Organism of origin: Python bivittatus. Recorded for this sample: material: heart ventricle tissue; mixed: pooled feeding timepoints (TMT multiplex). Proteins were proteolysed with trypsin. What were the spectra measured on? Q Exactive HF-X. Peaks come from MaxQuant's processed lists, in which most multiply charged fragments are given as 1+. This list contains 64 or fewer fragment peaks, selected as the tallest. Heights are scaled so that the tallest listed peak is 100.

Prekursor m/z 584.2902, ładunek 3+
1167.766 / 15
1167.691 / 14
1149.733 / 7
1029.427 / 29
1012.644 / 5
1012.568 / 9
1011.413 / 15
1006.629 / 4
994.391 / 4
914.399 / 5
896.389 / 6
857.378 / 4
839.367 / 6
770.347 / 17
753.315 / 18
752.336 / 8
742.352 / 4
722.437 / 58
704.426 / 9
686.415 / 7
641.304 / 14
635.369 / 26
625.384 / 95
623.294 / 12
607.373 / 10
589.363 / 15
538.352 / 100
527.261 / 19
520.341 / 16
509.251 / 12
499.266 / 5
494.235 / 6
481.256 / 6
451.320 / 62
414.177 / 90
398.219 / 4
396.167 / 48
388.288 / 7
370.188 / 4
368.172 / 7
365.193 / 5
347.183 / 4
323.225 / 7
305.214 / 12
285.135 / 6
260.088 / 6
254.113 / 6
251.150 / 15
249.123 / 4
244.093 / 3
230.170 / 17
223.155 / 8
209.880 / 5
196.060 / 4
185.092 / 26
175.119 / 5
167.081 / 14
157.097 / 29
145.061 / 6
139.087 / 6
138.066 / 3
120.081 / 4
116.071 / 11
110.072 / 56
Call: EFHLNESGDPSSK[+304.2071], secure
Modified residues: a TMTpro tag on K13
Molecular formula: C69[13C]7H116N18[15N]2O27
Theoretical neutral mass: 1749.8494 Da
Intensity explained: 82%
Bonds covered: 10 of 12
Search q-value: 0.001
Protein: Protein SET (SET, A0A9F2WJP0)
Protein positions: 153-165
Taxon: Python bivittatus
Peak assignments:
1167.766 / 15 [n/a]
1167.691 / 14 [n/a]
1149.733 / 7 [n/a]
1029.427 / 29 [b9]
1012.644 / 5 [n/a]
1012.568 / 9 [n/a]
1011.413 / 15 [b9-18]
1006.629 / 4 [n/a]
994.391 / 4 [n/a]
914.399 / 5 [b8]
896.389 / 6 [b8-18]
857.378 / 4 [b7]
839.367 / 6 [b7-18]
770.347 / 17 [b6]
753.315 / 18 [b6-17]
752.336 / 8 [b6-18]
742.352 / 4 [a6]
722.437 / 58 [y4]
704.426 / 9 [y4-18]
686.415 / 7 [n/a]
641.304 / 14 [b5]
635.369 / 26 [n/a]
625.384 / 95 [y3]
623.294 / 12 [b5-18]
607.373 / 10 [y3-18]
589.363 / 15 [n/a]
538.352 / 100 [y2]
527.261 / 19 [b4]
520.341 / 16 [y2-18]
509.251 / 12 [b4-18]
499.266 / 5 [a4]
494.235 / 6 [HLNE internal]
481.256 / 6 [n/a]
451.320 / 62 [y1]
414.177 / 90 [b3]
398.219 / 4 [FHL internal]
396.167 / 48 [b3-18]
388.288 / 7 [n/a]
370.188 / 4 [n/a]
368.172 / 7 [n/a]
365.193 / 5 [HLN internal]
347.183 / 4 [n/a]
323.225 / 7 [n/a]
305.214 / 12 [tag ion]
285.135 / 6 [FH internal]
260.088 / 6 [SGD internal]
254.113 / 6 [n/a]
251.150 / 15 [HL internal]
249.123 / 4 [a2]
244.093 / 3 [NE internal]
230.170 / 17 [n/a]
223.155 / 8 [HL-28 internal]
209.880 / 5 [n/a]
196.060 / 4 [n/a]
185.092 / 26 [PS internal]
175.119 / 5 [n/a]
167.081 / 14 [PS-18 internal]
157.097 / 29 [PS-28 internal]
145.061 / 6 [SG internal]
139.087 / 6 [n/a]
138.066 / 3 [n/a]
120.081 / 4 [imm(F)]
116.071 / 11 [n/a]
110.072 / 56 [imm(H)]